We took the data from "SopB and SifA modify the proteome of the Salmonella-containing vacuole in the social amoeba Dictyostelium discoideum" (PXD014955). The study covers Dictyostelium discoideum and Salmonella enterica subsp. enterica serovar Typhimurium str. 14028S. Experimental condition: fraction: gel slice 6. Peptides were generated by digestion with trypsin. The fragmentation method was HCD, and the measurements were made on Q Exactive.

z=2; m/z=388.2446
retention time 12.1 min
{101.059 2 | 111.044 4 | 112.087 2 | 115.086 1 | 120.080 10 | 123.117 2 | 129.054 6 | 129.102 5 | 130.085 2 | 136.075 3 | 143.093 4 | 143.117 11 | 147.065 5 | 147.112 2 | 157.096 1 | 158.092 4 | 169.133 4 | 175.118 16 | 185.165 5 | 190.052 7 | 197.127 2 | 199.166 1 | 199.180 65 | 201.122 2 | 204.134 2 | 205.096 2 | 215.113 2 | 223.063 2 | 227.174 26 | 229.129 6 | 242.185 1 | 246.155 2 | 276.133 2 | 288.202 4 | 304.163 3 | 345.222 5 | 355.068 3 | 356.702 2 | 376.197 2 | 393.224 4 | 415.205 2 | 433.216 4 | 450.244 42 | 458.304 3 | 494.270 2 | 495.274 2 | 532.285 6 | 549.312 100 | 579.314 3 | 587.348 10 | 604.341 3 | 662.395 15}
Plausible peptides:
1. LLVGFAR	almost certain, 99%
Mods: none | Share of listed intensity explained: 75% | Bonds covered: 6 of 6 | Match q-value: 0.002 | Taxon: Dictyostelium discoideum | Order not fixed by the main ion series: none
Peak identities: [(112.087, "imm. R-NH3"), (120.080, "imm. F"), (129.102, "internal-VG-CO"), (157.096, "internal-VG"), (158.092, "y1-NH3"), (175.118, "y1"), (199.180, "a2"), (205.096, "internal-GF"), (227.174, "b2"), (229.129, "y2-NH3"), (246.155, "y2"), (276.133, "internal-GFA"), (304.163, "internal-VGF"), (376.197, "y3-NH3"), (393.224, "y3"), (433.216, "y4-NH3"), (450.244, "y4"), (532.285, "y5-NH3"), (549.312, "y5"), (662.395, "y6")]